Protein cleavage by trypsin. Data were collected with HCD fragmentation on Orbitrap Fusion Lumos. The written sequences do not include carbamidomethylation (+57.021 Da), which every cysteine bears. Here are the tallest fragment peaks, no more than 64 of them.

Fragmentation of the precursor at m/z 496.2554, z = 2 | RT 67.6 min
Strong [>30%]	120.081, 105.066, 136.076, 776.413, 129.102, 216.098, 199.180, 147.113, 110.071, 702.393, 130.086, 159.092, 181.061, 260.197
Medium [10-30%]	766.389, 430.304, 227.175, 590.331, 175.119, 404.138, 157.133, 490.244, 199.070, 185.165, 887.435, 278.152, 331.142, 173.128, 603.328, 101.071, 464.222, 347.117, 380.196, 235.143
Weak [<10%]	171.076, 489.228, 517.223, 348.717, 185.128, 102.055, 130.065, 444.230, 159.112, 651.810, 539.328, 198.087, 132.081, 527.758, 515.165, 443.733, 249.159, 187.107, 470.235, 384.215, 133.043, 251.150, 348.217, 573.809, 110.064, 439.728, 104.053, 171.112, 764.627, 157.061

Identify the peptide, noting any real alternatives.
SQWCGIIK 99%

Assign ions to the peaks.
101.071 (immonium Q) | 129.102 (y(1)-H2O) | 130.086 (y(1)-NH3) | 133.043 (immonium C(cam)) | 147.113 (y(1)) | 159.092 (immonium W) | 198.087 (b(2)-H2O) | 199.070 (b(2)-NH3) | 216.098 (b(2)) | 260.197 (y(2)) | 331.142 (int. CGI) | 380.196 (y(6)-NH3 2+) | 404.138 (int. WCG) | 430.304 (y(4)) | 444.230 (y(7)-NH3 2+) | 517.223 (int. WCGI) | 590.331 (y(5)) | 776.413 (y(6)) | 887.435 (y(7)-NH3)

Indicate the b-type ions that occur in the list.
b2.

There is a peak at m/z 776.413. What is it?
The m/z 776.413 peak is y(6), meaning the last 6 residues (WCGIIK), charge 1+.

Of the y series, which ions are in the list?
y1, y2, y4, y5 and y6.